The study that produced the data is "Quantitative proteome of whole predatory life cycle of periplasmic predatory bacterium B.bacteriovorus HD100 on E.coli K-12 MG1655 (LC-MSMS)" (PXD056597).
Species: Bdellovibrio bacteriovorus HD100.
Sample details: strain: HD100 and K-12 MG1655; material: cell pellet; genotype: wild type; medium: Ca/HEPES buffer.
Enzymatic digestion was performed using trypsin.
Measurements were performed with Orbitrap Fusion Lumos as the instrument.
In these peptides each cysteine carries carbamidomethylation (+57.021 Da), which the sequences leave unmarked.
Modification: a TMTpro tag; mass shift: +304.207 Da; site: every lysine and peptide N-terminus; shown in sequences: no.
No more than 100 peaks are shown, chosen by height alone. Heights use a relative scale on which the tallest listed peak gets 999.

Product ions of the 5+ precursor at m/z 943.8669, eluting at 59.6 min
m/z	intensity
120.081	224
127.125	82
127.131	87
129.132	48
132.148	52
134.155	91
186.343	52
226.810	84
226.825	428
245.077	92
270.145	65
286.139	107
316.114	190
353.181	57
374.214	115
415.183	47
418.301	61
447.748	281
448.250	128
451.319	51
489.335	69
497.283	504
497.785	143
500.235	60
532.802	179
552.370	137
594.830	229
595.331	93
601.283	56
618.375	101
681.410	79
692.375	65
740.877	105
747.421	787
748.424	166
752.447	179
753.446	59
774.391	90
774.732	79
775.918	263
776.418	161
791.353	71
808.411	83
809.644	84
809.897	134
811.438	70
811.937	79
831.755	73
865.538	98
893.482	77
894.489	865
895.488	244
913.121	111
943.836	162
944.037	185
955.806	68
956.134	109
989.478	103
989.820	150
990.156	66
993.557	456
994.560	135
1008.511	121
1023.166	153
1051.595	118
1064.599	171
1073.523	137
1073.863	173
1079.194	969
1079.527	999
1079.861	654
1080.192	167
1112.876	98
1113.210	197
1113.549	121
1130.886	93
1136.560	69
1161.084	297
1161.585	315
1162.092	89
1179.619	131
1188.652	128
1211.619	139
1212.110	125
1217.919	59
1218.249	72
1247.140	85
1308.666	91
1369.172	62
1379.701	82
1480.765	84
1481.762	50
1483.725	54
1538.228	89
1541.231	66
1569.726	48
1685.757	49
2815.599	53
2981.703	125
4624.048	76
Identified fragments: y1 at 451.319, y2 at 552.370, y3 at 681.410, y4 at 752.447, y5 at 865.538, y7 at 1051.595, y8 at 1188.652, y8++ at 594.830, y12++ at 775.918, y13++ at 811.438, y17++ at 1008.511, y20++ at 1161.084, y20+++ at 774.391, y21++ at 1211.619, y22++ at 1247.140, y22+++ at 831.755, y25+++ at 955.806, y26++ at 1483.725, y26+++ at 989.478, y27+++ at 1023.166, y29+++ at 1079.194, y30+++ at 1112.876, y31+++ at 1136.560, y33+++ at 1217.919, b1 at 418.301, b2 at 489.335, b3 at 618.375, b4 at 747.421, b5 at 894.489, b6 at 993.557, b7 at 1064.599, b8 at 1179.619, b9 at 1308.666, b10 at 1379.701, b11 at 1480.765, b31+++ at 1130.886, int(DE) at 245.077, int(ATP) at 270.145, int(VAD) at 286.139, int(ADE) at 316.114, int(VADE) at 415.183, int(PATTE) at 500.235, imm F at 120.081, reporter at 127.125, reporter at 127.131, reporter at 129.132, reporter at 132.148, reporter at 134.155, y8++ iso1 at 595.331, b4 iso1 at 748.424, y4 iso1 at 753.446, y20+++ iso1 at 774.732, y12++ iso1 at 776.418, y13++ iso1 at 811.937, b5 iso1 at 895.488, y25+++ iso1 at 956.134, y26+++ iso1 at 989.820, y26+++ iso2 at 990.156, b6 iso1 at 994.560, y29+++ iso1 at 1079.527, y29+++ iso2 at 1079.861, y29+++ iso3 at 1080.192, y30+++ iso1 at 1113.210, y30+++ iso2 at 1113.549, y20++ iso1 at 1161.585, y20++ iso2 at 1162.092, y21++ iso1 at 1212.110, y33+++ iso1 at 1218.249, b11 iso1 at 1481.762
Candidate: LAEEFVADEATPATTENEATPAHGEHAAPAGHHGEIAETK, 0.99
Modifications: only the fixed ones
Calculated mass: 4714.3033 Da
Backbone bonds with an ion: 28 of 39
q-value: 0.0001
Protein: A rare lipoprotein A (rlpA, Q6MI39)
Position in protein: 84-123
Measured neutral mass: 4714.298 Da
Residues whose order the peaks leave open: P12-A13, E16-E18, P21-H23, G24-A27, P29-G31, G34-E35